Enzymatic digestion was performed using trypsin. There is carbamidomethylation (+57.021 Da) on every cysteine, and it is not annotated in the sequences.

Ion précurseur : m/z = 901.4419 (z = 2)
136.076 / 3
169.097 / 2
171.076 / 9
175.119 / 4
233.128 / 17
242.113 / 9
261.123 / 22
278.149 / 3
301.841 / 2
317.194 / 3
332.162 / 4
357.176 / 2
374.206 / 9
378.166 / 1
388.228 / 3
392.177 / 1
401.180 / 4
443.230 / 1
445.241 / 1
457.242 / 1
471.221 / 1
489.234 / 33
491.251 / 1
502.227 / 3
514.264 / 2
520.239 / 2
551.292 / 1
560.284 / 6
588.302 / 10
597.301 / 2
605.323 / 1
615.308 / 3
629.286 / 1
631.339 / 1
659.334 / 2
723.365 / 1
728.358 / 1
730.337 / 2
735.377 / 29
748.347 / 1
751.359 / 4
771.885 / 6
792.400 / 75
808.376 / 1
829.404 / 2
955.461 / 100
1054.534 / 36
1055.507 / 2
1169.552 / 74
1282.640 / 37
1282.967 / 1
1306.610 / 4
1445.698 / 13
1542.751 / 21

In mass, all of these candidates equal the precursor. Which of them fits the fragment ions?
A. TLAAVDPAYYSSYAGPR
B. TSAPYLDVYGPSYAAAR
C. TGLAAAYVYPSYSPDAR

Option B, TSAPYLDVYGPSYAAAR. Matching b and y ions: 2 for A, 17 for B and 2 for C.

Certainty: high
Assigned peaks: imm Y 136.076, int AP 169.097, b2-H2O 171.076, y1 175.119, int PY-CO 233.128, b3-H2O 242.113, int PY 261.123, y3 317.194, int APY 332.162, b4 357.176, int PYL 374.206, int DVY 378.166, y4 388.228, int APYL 445.241, int PYLD 489.234, int YLDV 491.251, b5-H2O 502.227, b5 520.239, y5 551.292, int PYLDV 588.302, b6-H2O 615.308, y13 2+ 723.365, b7-H2O 730.337, y7 735.377, b7 748.347, int PYLDVY 751.359, y14 2+ 771.885, y8 792.400, b8-H2O 829.404, y9 955.461, y10 1054.534, y11 1169.552, y12 1282.640, y13 1445.698, y14 1542.751